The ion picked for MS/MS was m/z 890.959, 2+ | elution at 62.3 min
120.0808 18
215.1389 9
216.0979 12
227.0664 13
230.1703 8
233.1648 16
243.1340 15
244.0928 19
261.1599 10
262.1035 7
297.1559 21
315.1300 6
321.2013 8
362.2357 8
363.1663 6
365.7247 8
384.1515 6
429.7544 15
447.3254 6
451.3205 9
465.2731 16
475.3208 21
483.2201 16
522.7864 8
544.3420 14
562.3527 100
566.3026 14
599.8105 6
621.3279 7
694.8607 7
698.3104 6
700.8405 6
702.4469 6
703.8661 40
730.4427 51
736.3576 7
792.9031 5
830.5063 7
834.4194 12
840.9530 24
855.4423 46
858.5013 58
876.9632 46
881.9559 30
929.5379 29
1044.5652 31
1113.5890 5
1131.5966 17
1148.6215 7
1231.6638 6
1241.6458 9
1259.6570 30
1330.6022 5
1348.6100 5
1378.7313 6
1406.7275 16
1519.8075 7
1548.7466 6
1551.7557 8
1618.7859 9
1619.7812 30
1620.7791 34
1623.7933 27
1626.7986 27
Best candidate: [TMTpro]-GLSPAQADSQFLEN (prob. 99%)
Modified residues: a TMTpro tag on the N-terminus
Calculated monoisotopic mass: 1779.8964 Da
Matched intensity: 56%
Bonds covered: 11 of 13
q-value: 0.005
Protein: Band 4.1-like protein 2 (Epb41l2, O70318)
Position in protein: 377-390
Protein's organism: Mus musculus
Peptide ends: one end was not made by the enzyme
Marked peaks: 120.08: immonium F, 215.14: internal LE-CO, 216.10: internal SQ, 233.16: internal FL-CO, 243.13: internal LE, 244.09: y(2)-H2O, 261.16: internal FL, 262.10: y(2), 297.16: internal PAQ, 315.13: internal QAD, 362.24: b(1), 363.17: internal SQF, 447.33: a(2), 475.32: b(2), 483.22: internal PAQAD, 544.34: b(3)-H2O, 562.35: b(3), 702.45: a(5), 730.44: b(5), 830.51: a(6), 858.50: b(6), 881.96: p-H2O 2+, 929.54: b(7), 1044.57: b(8), 1113.59: b(9)-H2O, 1131.60: b(9), 1231.66: a(10), 1241.65: b(10)-H2O, 1259.66: b(10), 1378.73: a(11), 1406.73: b(11), 1519.81: b(12)

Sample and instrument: Source organism: Mus musculus. Proteolysis: trypsin. Spectra were acquired by HCD fragmentation.